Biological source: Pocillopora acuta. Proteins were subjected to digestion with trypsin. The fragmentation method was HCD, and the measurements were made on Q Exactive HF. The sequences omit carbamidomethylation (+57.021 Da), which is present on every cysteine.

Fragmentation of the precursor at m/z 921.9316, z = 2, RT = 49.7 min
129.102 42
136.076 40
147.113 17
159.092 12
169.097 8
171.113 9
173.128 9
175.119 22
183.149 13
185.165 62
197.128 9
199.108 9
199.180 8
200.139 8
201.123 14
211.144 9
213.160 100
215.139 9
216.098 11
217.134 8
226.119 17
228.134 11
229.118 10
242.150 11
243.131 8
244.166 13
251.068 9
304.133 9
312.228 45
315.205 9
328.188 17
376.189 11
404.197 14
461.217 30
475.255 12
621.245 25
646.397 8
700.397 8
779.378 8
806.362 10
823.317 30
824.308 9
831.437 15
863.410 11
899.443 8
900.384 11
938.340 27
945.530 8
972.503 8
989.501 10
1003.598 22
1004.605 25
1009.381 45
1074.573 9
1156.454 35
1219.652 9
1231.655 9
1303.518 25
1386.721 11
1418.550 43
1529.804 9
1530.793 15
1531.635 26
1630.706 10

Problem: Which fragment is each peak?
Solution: 147.113 -> y1 +K, 404.197 -> y3 +PC, 461.217 -> y4 +G, 621.245 -> y5 +C, 823.317 -> y6 +W[Oxidation], 938.340 -> y7 +D, 1009.381 -> y8 +A, 1156.454 -> y9 +F, 1303.518 -> y10 +F, 1418.550 -> y11 +D, 1531.635 -> y12 +I, 1630.706 -> y13 +V, 213.160 -> b2 +LV, 312.228 -> b3 +V, 129.102 -> y1-H2O, 185.165 -> a2, 201.123 -> ID-CO internal, 229.118 -> ID internal, 328.188 -> VID internal, 376.189 -> IDF internal, 475.255 -> VIDF internal, 159.092 -> imm(W)

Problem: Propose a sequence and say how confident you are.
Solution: LVVIDFFADW[Oxidation]CGPCK (90%)

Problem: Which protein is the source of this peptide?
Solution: Thioredoxin domain-containing protein (pdam_00006148, A0A3M6TDS3, Pocillopora damicornis), residues 21 to 35 (not unique: other genes encoding it, 1).